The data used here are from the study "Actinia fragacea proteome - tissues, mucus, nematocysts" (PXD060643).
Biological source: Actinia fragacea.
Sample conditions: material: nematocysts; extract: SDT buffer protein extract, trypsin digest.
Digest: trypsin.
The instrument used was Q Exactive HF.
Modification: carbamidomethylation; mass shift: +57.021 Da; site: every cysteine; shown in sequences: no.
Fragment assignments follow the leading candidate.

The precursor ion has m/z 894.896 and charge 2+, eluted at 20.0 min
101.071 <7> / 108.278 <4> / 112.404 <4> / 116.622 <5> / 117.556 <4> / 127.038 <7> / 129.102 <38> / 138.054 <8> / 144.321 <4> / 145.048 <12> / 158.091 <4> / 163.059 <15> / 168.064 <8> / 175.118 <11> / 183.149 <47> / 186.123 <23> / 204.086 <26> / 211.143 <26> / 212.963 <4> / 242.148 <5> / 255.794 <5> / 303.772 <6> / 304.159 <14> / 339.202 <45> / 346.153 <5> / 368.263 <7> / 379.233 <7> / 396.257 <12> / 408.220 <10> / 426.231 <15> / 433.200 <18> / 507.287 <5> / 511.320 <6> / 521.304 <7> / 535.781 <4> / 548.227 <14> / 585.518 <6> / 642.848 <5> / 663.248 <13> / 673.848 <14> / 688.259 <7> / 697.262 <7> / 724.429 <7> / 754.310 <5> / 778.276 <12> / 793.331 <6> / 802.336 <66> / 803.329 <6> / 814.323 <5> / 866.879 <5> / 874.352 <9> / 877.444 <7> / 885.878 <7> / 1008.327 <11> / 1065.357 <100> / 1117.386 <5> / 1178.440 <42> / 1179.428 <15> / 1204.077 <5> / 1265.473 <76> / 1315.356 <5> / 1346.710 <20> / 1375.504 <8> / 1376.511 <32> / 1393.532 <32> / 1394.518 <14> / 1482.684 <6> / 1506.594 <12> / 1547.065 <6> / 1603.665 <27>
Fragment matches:
y1 +R 175.118
y2 +E 304.159
y3 +E 433.200
y4 +D 548.227
y5 +D 663.248
y6 +D 778.276
y8 +DD 1008.327
y9 +G 1065.357
y10 +I 1178.440
y11 +S 1265.473
y12 +Q 1393.532
y12++ 697.262
y13 +I 1506.594
y14 +P 1603.665
y14++ 802.336
b2 +GK 186.123
b4 +PI 396.257
b7 +QSI 724.429
y1-NH3 158.091
y12-H2O 1375.504
y12-NH3 1376.511
y12-H2O++ 688.259
y14-H2O++ 793.331
b4-NH3 379.233
b5-NH3 507.287
a4 368.263
precursor-H2O++ 885.878
internal PI-CO 183.149
internal PI 211.143
internal IQ 242.148
internal PIQ 339.202
internal PIQS 426.231
immonium Q 101.071
Peptide call: GKPIQSIGDDDDDEER
Conf.: almost certain, 99%
Elemental formula: C71H113N21O33 | Matched intensity: 69%